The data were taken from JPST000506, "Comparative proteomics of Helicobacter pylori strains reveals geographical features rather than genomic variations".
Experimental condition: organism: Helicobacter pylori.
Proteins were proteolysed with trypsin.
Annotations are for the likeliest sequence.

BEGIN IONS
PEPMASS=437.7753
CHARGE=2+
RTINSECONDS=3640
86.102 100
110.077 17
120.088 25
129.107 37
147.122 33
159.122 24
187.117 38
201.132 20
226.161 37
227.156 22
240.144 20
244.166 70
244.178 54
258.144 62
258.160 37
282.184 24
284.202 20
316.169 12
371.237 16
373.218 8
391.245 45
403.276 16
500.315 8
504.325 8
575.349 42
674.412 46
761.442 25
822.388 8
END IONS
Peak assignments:
y2	244.166
y3	391.245
y4	504.325
y5	575.349
y6	674.412
y7	761.442
b4	371.237
y3-H2O	373.218
b3-H2O	282.184
internal-SVA	258.144
internal-VAL	284.202
Top candidate: LSVALFPK
Match confidence: 0.99
Elemental formula: C43H71N9O10 | Backbone bonds with an ion: 6 of 7 | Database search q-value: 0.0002